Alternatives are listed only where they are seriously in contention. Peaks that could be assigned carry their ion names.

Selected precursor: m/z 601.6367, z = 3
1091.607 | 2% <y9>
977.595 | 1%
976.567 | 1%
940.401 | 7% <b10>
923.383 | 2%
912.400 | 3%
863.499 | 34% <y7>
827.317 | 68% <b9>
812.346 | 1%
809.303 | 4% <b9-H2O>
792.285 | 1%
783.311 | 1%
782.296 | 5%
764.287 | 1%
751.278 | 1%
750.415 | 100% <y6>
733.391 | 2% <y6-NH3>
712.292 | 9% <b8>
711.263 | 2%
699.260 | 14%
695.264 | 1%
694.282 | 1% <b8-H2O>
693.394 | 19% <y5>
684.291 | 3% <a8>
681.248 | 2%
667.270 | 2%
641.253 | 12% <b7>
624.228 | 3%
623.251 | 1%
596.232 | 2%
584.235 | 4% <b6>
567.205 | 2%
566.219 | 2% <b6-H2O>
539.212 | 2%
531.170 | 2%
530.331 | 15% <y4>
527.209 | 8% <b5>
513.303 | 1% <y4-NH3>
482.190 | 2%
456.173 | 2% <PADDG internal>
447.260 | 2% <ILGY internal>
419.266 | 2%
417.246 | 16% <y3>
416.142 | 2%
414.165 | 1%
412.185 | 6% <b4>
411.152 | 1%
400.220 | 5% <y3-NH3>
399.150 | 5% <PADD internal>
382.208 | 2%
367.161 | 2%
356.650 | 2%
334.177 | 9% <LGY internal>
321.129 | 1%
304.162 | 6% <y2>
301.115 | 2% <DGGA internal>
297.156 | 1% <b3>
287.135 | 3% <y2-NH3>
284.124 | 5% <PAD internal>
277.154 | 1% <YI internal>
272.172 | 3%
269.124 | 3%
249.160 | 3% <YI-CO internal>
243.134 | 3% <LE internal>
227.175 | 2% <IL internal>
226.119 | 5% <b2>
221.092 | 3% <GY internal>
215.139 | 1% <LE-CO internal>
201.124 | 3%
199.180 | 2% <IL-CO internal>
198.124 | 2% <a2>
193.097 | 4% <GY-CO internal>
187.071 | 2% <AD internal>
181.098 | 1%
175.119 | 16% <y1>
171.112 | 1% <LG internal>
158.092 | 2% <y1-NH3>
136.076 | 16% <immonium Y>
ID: (cam)-APADDGGADILGYILER
Assignment confidence: favoured

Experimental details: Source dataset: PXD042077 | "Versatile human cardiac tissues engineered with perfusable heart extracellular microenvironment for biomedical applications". This sample is of Sus scrofa domesticus origin. Decellularized porcine heart extracellular matrix (HEM) hydrogel, used as a scaffold for engineered human cardiac tissues, was profiled by bottom-up proteomics. The design tests reproducibility across production batches from one donor (A#1–A#3) and across different donor hearts (A, B, C). Sample details: material: decellularized heart extracellular matrix hydrogel. The digest was prepared with trypsin. These are HCD spectra acquired on Q Exactive HF.